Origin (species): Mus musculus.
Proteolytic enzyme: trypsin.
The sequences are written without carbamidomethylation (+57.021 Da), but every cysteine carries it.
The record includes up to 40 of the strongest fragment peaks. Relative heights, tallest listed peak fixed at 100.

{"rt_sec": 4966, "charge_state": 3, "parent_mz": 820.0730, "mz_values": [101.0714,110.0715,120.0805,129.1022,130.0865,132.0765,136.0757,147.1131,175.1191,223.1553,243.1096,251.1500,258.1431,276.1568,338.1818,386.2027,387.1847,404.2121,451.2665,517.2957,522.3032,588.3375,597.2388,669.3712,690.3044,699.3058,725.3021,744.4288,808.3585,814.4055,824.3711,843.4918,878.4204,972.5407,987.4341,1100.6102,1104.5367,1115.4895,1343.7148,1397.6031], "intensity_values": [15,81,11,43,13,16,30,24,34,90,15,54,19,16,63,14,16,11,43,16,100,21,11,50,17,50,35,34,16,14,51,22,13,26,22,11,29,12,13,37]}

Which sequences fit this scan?
HIDCAQVYQNEKEVGVALQEK
Probability: 99%

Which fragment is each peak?
223.1553 (a2+) | 110.0715 (H immonium) | 338.1818 (a3+) | 251.1500 (b2+) | 824.3711 (b7+) | 129.1022 (y1-H2O+) | 725.3021 (b6+) | 744.4288 (y7+) | 136.0757 (Y immonium) | 1104.5367 (y19++) | 972.5407 (y9+) | 147.1131 (y1+) | 987.4341 (b8+) | 843.4918 (y8+) | 588.3375 (y5+) | 258.1431 (y2-H2O+) | 517.2957 (y4+) | 276.1568 (y2+) | 387.1847 (y3-NH3+) | 808.3585 (b13++) | 101.0714 (Q immonium) | 243.1096 (int. QN) | 814.4055 (prec-NH3+++) | 386.2027 (y3-H2O+) | 130.0865 (y1-NH3+) | 1343.7148 (y12+) | 1115.4895 (b9+) | 404.2121 (y3+) | 1100.6102 (y10+) | 597.2388 (b5+)